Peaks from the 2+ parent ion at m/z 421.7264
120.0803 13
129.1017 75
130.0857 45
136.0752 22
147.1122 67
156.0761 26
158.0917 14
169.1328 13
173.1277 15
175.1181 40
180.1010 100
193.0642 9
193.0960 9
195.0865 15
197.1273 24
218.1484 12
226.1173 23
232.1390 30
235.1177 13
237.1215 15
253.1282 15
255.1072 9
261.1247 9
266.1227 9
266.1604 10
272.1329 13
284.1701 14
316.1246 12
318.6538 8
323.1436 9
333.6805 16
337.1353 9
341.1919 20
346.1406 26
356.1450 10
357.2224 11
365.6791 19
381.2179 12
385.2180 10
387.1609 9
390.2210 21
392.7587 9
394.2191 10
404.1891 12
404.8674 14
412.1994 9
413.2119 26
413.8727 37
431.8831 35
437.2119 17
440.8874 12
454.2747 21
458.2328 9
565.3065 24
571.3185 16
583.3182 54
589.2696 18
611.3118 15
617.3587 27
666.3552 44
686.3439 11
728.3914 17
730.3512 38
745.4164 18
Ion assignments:
158.0917  y1-NH3
175.1181  y1
232.1390  y2
255.1072  b2-NH3
272.1329  b2
357.2224  a3
385.2180  b3
413.2119  parent-NH3++
458.2328  y4
571.3185  y5
583.3182  a5
611.3118  b5
686.3439  y6
Best hit: RDLPEGR - 0.99
Bond coverage: 5 of 6
Neutral mass: 841.438 Da

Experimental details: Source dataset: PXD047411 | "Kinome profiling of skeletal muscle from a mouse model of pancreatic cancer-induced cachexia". Derived from Mus musculus. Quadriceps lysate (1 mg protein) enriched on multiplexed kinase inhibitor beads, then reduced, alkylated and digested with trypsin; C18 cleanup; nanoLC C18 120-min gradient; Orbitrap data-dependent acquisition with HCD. Experimental condition: strain: C57BL/6J; material: quadriceps muscle; extract: multiplexed kinase inhibitor bead enrichment. Proteins were cut into peptides with trypsin. Tandem mass spectra were obtained on Q Exactive HF by means of HCD fragmentation.